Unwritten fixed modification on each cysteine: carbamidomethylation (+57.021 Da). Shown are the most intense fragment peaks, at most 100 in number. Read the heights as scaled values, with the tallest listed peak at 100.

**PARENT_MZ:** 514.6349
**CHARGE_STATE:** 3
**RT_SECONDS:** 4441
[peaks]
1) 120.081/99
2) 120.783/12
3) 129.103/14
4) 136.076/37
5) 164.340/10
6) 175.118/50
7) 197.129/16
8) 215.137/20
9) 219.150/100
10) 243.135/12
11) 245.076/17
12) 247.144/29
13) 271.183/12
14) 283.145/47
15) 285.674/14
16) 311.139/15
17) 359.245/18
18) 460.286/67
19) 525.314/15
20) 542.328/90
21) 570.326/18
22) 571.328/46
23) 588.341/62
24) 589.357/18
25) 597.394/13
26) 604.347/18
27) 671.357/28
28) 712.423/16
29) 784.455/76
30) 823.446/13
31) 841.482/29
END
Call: KLLELDEIQTAIR
Estimated confidence: 99%
Modifications: none; Elemental formula: C68H120N18O22; Calculated monoisotopic mass: 1540.8825 Da; Bond coverage: 6 of 12; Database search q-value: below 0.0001; Taxon: Streptococcus pneumoniae; Residues the ladder does not order: K1-L5, E7-I8, A11-I12
Peaks accounted for: {"175.118": "y1", "285.674": "y5-H2O^2", "359.245": "y3", "460.286": "y4", "570.326": "y5-H2O", "571.328": "y5-NH3", "588.341": "y5", "597.394": "b5", "712.423": "b6", "823.446": "b7-H2O"}

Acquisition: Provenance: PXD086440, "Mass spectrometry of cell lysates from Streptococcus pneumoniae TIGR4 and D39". Organisms in this study: Streptococcus pneumoniae TIGR4 and Streptococcus pneumoniae D39. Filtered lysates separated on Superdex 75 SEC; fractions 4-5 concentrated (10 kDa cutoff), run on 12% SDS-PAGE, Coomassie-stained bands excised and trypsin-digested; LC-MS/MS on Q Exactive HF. The protein sample was treated with trypsin for digestion. Instrument: Q Exactive HF.